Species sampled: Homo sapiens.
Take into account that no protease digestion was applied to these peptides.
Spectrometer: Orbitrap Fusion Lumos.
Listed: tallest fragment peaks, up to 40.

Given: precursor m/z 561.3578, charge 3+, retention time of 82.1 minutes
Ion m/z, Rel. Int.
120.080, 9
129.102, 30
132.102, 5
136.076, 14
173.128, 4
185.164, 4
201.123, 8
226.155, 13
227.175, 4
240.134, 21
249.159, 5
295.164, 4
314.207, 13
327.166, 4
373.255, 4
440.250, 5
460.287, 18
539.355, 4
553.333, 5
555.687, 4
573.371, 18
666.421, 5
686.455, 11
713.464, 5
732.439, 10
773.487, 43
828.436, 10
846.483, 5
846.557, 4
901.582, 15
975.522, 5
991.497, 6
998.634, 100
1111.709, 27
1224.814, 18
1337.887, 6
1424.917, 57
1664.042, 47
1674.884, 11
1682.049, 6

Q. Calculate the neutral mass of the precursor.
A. 1681.052 Da, calculated as (m/z − 1.00728) × 3.

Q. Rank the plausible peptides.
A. EKSIILPKSLISVVR
Reliability: near certain, 99%

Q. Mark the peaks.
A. 998.63 y9, 1424.92 y13, 773.49 y7, 1111.71 y10, 240.13 b2-H2O, 460.29 y4, 573.37 y5, 901.58 y8, 314.21 int. SII, 226.16 int. PK, 686.46 y6, 201.12 int. SI, 1337.89 y12, 1682.05 precursor, 553.33 b5-H2O, 440.25 b4-H2O, 666.42 b6-H2O, 539.36 int. PKSLI, 173.13 int. SI-CO, 373.26 y3, 327.17 b3-H2O, 555.69 precursor-NH3^3, 227.18 int. II

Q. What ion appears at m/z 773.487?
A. m/z 773.487 is labelled y7, which refers to the last 7 residues (SLISVVR), charge 1+.